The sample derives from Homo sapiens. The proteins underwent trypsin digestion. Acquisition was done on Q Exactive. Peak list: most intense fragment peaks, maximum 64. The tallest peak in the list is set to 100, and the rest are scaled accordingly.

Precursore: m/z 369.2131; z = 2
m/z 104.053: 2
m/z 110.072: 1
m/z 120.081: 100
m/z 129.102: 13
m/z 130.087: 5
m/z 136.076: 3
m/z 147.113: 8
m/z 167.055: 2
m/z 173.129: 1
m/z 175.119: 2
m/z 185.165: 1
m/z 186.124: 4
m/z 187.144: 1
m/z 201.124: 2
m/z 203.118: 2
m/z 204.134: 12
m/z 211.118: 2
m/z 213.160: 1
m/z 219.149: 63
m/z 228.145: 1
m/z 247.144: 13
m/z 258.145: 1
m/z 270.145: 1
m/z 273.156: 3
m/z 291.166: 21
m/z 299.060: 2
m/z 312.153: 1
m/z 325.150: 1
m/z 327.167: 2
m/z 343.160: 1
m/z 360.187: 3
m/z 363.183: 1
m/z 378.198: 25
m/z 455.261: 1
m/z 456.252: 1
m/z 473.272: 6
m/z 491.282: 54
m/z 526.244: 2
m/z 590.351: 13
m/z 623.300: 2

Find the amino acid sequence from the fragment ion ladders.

The precursor at m/z 369.2131, charge 2+, has a neutral mass of 736.412 Da.

y ladder, starting at 19.018 for water plus a proton, read from the C-terminus:
y1 147.113: +128.095 = K
y2 204.134: +57.021 = G
y3 291.166: +87.032 = S
y4 378.198: +87.032 = S
y5 491.282: +113.084 = L/I
y6 590.351: +99.069 = V
Between the last y ion and the whole peptide (MH+): 147.07 = F

The match is the peptide FVLSSGK. Its calculated mass is 736.412 Da. The ladders do not distinguish L from I.

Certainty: 0.99
Peak assignments:
147.113	y1
204.134	y2
291.166	y3
378.198	y4
491.282	y5
590.351	y6
247.144	b2
129.102	y1-18
130.087	y1-17
186.124	y2-18
273.156	y3-18
360.187	y4-18
473.272	y5-18
219.149	a2
173.129	int(LS-28)
185.165	int(VL-28)
201.124	int(LS)
213.160	int(VL)
120.081	Imm-F